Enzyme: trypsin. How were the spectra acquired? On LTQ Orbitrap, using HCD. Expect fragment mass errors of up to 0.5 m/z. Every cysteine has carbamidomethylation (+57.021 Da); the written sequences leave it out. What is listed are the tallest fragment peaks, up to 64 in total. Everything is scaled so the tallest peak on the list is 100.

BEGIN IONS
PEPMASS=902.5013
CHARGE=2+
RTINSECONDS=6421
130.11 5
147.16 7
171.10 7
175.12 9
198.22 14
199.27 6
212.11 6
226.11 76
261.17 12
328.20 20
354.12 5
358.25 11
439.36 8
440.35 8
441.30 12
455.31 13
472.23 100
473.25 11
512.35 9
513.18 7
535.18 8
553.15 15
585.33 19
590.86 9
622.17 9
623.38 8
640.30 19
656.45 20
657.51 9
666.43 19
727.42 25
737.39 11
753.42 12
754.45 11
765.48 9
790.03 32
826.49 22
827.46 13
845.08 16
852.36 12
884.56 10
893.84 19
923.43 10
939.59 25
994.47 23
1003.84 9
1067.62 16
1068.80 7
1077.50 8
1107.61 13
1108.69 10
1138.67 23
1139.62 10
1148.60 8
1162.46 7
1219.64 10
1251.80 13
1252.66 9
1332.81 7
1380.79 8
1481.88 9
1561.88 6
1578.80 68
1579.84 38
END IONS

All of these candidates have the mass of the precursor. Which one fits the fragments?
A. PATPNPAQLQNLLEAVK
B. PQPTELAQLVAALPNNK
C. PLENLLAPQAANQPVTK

PQPTELAQLVAALPNNK (B). Matched b and y ions by option: 1 for A, 23 for B and 1 for C.

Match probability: 99%
Marked peaks: [(130.11, "y1-NH3"), (147.16, "y1"), (198.22, "a2"), (226.11, "b2"), (261.17, "y2"), (358.25, "y3-NH3"), (455.31, "y4-NH3"), (472.23, "y4"), (473.25, "y4 isotope"), (535.18, "b5-H2O"), (553.15, "b5"), (585.33, "y5"), (656.45, "y6"), (657.51, "y6 isotope"), (666.43, "b6"), (727.42, "y7"), (737.39, "b7"), (790.03, "y15++"), (826.49, "y8"), (827.46, "y8 isotope"), (845.08, "y16-H2O++"), (893.84, "precursor-H2O++"), (939.59, "y9"), (1067.62, "y10"), (1068.80, "y10 isotope"), (1077.50, "b10"), (1138.67, "y11"), (1139.62, "y11 isotope"), (1148.60, "b11"), (1219.64, "b12"), (1251.80, "y12"), (1252.66, "y12 isotope"), (1332.81, "b13"), (1380.79, "y13"), (1481.88, "y14"), (1561.88, "y15-NH3"), (1578.80, "y15"), (1579.84, "y15 isotope")]